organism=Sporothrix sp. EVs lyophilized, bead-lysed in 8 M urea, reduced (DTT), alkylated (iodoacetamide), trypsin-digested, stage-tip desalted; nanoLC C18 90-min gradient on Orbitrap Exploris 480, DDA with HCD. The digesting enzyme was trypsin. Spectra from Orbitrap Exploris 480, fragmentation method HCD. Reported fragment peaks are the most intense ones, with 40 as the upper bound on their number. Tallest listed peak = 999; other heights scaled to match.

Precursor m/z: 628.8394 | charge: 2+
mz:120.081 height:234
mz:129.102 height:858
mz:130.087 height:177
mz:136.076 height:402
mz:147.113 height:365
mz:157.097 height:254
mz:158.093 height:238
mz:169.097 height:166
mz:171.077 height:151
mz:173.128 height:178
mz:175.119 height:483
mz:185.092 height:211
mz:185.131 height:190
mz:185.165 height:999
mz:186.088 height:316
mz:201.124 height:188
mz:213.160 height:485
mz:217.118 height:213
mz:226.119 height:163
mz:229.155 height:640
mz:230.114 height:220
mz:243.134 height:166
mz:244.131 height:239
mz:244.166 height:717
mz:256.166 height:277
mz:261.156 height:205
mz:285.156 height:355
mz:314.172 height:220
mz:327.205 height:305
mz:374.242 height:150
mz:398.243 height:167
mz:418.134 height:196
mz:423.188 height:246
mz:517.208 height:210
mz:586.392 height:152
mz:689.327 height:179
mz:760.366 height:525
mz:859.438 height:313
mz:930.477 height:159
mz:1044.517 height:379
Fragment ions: -
Shortlist: no confident match
Neutral mass: 1255.664 Da